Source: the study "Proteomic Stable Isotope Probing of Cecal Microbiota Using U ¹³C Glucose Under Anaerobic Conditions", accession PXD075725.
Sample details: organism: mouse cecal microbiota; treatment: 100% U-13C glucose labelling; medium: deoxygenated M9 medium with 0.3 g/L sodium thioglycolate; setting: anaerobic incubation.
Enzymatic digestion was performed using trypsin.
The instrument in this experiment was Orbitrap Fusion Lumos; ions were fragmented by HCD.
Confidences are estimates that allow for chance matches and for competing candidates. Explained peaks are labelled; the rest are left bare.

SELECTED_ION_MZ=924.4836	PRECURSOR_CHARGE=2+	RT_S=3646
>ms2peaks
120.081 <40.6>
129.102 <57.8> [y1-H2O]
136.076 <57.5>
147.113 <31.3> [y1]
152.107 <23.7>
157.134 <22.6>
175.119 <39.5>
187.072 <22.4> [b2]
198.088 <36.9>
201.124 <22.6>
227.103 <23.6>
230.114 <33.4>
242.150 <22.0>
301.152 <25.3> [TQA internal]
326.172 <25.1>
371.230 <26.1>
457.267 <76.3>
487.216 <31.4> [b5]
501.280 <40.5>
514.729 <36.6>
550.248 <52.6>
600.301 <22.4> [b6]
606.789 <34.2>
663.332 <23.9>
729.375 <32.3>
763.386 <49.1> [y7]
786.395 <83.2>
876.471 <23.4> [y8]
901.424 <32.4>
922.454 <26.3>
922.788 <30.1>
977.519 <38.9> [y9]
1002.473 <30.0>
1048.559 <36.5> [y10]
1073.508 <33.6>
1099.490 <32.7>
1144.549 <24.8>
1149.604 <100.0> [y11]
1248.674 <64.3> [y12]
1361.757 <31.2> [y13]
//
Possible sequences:
* GETQALVTATLGTTLDEK 0.99
Formula: C78H134N20O31
Mass error: +0.1 ppm
Share of listed intensity explained: 36%
Bonds covered: 9 of 17
Observed mass: 1846.953 Da